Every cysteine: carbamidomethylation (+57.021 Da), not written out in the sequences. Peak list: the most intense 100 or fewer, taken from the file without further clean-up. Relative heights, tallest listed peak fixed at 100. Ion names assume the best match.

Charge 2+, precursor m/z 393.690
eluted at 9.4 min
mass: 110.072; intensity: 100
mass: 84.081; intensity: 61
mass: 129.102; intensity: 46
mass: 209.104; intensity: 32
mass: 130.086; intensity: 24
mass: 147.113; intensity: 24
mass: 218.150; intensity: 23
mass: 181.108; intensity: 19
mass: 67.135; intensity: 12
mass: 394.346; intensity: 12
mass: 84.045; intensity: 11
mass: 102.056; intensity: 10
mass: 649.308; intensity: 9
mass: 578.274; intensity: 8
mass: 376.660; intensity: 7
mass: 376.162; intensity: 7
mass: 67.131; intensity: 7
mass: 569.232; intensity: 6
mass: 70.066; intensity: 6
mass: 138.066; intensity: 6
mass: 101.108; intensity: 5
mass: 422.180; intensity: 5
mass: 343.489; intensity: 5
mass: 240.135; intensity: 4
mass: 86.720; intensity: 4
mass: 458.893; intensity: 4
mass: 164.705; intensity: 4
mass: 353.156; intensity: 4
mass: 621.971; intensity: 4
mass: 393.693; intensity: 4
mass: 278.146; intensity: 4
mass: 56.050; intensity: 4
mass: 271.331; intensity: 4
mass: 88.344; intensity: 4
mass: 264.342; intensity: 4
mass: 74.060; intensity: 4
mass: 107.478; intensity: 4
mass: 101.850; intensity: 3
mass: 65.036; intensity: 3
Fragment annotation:
84.045: imm E-H2O
84.081: imm K-NH3
101.108: imm K
102.056: imm E
110.072: imm H
129.102: y1-H2O
130.086: y1-NH3
147.113: y1
181.108: a2
209.104: b2
218.150: y2
353.156: b4
393.693: p++
422.180: b5-H2O
569.232: b6
578.274: y6
649.308: y7
Match: HAGSSEAK
P(correct): 99%
Modified residues: none
Explained intensity: 77%
Order taken from the database: G3-S4, S5-E6

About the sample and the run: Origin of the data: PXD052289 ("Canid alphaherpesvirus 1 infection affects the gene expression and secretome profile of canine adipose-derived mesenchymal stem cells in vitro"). Material from Canis lupus familiaris was analysed. The sample: material: secretome (conditioned medium) of adipose-derived mesenchymal stem cells; medium: DMEM low glucose. Protease: trypsin. Source instrument: Q Exactive Plus.